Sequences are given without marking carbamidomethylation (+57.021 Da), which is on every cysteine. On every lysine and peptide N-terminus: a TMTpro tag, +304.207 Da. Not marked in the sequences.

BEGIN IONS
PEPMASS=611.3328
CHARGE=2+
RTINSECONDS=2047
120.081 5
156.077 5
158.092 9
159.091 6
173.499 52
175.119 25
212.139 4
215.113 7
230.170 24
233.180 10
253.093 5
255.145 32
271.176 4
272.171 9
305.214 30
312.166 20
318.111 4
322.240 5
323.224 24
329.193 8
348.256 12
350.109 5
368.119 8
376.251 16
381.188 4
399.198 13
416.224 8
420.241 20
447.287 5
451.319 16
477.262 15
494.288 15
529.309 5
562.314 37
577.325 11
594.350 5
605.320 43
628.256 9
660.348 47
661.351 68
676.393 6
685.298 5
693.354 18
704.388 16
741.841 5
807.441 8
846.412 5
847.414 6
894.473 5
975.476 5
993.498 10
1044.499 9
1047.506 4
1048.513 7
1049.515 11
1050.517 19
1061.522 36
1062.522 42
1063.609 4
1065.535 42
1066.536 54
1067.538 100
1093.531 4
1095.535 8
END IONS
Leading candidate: AADMLSGPR 99%
Modifications: only the fixed ones; Formula: C45[13C]7H89N13[15N]2O16S; Calculated mass: 1220.6508 Da; Error: +0.2 ppm; Bond coverage: 8 of 8
Labelled peaks: [(158.092, "y1-NH3"), (175.119, "y1"), (255.145, "y2-NH3"), (272.171, "y2"), (305.214, "tag ion"), (312.166, "y3-NH3"), (318.111, "internal ADM"), (329.193, "y3"), (348.256, "a1"), (376.251, "b1"), (399.198, "y4-NH3"), (416.224, "y4"), (447.287, "b2"), (529.309, "y5"), (562.314, "b3"), (660.348, "y6"), (693.354, "b4"), (846.412, "y8")]

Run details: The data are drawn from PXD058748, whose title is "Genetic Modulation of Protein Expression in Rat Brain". Source organism: Rattus norvegicus. Recorded for this sample: material: whole brain. Protein digestion was performed with trypsin. Note that the data were acquired on Orbitrap Fusion with HCD fragmentation.